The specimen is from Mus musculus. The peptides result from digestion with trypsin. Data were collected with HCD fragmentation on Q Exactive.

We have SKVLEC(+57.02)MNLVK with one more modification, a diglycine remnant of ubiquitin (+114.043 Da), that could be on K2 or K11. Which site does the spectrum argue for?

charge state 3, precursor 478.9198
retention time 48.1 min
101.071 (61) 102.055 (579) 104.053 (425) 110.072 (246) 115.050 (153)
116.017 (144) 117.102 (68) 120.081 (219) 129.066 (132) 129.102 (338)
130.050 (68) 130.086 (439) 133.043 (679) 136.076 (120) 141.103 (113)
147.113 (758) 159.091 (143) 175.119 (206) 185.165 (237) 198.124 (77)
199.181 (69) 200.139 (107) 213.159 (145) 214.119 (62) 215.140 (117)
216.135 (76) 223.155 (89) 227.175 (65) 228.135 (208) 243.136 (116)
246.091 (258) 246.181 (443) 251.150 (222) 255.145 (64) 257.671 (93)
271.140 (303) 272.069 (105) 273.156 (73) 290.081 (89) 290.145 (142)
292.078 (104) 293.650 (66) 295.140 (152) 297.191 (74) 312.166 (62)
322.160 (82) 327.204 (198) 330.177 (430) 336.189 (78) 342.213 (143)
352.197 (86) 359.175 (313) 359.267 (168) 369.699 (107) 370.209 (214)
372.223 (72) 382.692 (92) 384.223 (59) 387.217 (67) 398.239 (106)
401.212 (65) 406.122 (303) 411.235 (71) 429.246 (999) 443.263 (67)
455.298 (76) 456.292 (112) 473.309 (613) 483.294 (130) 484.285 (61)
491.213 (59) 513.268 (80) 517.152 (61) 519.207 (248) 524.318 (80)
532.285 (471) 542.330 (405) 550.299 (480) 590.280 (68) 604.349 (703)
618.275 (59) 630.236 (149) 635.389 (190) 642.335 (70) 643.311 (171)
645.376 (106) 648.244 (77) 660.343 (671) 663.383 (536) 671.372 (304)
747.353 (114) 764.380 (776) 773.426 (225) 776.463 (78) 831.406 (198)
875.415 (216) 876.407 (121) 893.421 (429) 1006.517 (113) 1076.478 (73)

When tested against y(1) at 147.113, b(3) at 429.246 and y(6) at 764.380, the placement at K2 holds and the placement at K11 does not. K2 bears the modification, and the peptide is SK(+114.04)VLEC(+57.02)MNLVK.

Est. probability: 0.99
Labelled peaks: [(147.113, "y(1)"), (246.181, "y(2)"), (359.267, "y(3)"), (473.309, "y(4)"), (604.349, "y(5)"), (764.380, "y(6)"), (382.692, "y(6) 2+"), (893.421, "y(7)"), (330.177, "b(2)"), (429.246, "b(3)"), (542.330, "b(4)"), (671.372, "b(5)"), (336.189, "b(5) 2+"), (831.406, "b(6)"), (1076.478, "b(8)"), (129.102, "y(1)-H2O"), (130.086, "y(1)-NH3"), (455.298, "y(4)-H2O"), (747.353, "y(6)-NH3"), (875.415, "y(7)-H2O"), (312.166, "b(2)-H2O"), (411.235, "b(3)-H2O"), (524.318, "b(4)-H2O"), (327.204, "int(NLV)"), (359.175, "int(MNL)"), (406.122, "int(C(+57.02)MN)"), (519.207, "int(C(+57.02)MNL)"), (102.055, "Imm-E"), (104.053, "Imm-M"), (133.043, "Imm-C(cam)")]